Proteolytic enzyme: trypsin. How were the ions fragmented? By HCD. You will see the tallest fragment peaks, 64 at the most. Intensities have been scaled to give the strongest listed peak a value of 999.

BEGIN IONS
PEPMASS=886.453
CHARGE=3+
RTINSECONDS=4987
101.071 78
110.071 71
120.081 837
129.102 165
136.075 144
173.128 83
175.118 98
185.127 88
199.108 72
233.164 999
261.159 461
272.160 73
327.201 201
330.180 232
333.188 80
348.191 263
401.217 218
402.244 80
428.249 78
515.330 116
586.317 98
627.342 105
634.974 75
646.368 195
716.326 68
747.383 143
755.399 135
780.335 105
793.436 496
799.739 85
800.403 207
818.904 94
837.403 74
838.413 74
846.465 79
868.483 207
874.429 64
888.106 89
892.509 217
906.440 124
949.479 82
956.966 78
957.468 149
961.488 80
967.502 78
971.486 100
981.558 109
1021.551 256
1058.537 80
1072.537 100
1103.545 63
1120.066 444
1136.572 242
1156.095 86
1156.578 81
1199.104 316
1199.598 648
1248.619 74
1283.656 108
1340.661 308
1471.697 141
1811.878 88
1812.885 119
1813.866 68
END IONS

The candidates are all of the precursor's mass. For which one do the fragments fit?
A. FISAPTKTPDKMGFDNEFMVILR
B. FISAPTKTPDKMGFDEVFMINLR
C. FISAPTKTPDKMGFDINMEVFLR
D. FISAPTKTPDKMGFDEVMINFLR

B

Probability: 0.99
Peak assignments: {"120.081": "Imm-F", "175.118": "y1", "199.108": "int(PT)", "233.164": "a2", "261.159": "b2", "272.160": "int(ISA)", "327.201": "int(PTK)", "330.180": "b3-H2O", "348.191": "b3", "401.217": "b4-H2O", "402.244": "y3", "428.249": "int(PTKT)", "515.330": "y4", "646.368": "y5", "793.436": "y6", "799.739": "y21^3", "800.403": "y13^2", "818.904": "b15^2", "846.465": "b8", "892.509": "y7", "906.440": "y15^2", "956.966": "y16^2", "957.468": "y16^2 iso1", "1021.551": "y8", "1058.537": "b10", "1120.066": "y19^2", "1136.572": "y9", "1199.104": "y21^2", "1199.598": "y21^2 iso1", "1340.661": "y11", "1471.697": "y12", "1811.878": "y15", "1812.885": "y15 iso1"}